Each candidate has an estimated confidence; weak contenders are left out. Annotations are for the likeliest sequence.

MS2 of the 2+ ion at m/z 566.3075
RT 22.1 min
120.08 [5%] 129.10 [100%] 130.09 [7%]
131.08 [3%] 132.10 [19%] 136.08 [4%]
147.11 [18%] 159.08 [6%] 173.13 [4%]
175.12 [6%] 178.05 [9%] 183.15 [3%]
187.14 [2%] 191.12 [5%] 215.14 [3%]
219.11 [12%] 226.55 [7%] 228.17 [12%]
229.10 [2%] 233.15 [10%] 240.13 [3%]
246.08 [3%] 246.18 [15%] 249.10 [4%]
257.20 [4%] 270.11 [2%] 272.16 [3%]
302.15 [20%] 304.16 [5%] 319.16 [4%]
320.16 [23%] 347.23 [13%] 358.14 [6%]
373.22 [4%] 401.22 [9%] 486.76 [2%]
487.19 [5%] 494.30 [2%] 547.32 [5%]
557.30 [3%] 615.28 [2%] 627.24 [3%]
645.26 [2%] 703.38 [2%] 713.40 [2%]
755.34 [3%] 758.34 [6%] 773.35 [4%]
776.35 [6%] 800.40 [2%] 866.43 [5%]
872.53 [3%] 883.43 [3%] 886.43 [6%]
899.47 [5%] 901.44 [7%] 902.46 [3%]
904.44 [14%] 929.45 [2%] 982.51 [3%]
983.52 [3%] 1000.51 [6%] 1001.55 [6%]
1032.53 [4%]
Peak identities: 132.10 (y1 +I), 233.15 (y2 +T), 776.35 (y7), 904.44 (y8 +K), 1032.53 (y9 +K), 228.17 (b2 +VK), 713.40 (b6), 899.47 (b8 +EG), 1000.51 (b9 +T), 215.14 (y2-H2O), 272.16 (y3-H2O), 758.34 (y7-H2O), 886.43 (y8-H2O), 982.51 (b9-H2O), 557.30 (parent-H2O(2+)), 358.14 (internal-PME), 487.19 (internal-PMEE), 645.26 (internal-PMEEGT)
Proposed peptides:
1) VKKPMEEGTI: 0.99
Modifications: none
Elemental formula: C49H86N12O16S
Calculated mass: 1130.6005 Da
Precursor error: -0.1 ppm
Share of listed intensity explained: 24%
Protein match: Thioredoxin reductase (Ferpe_0971, H9UC38)
Location: 360-369
Taxon: Fervidobacterium pennivorans
Precursor neutral mass: 1130.600 Da
Termini: one end was not made by the enzyme
Residues whose order the peaks leave open: P4-E6, E7-G8

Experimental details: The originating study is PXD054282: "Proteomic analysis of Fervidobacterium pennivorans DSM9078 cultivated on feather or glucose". Source species: Fervidobacterium pennivorans DSM 9078. Conditions of this sample: strain: DSM 9078; genome: CP003260. Protein cleavage by trypsin. What were the spectra measured on? Orbitrap Exploris 480.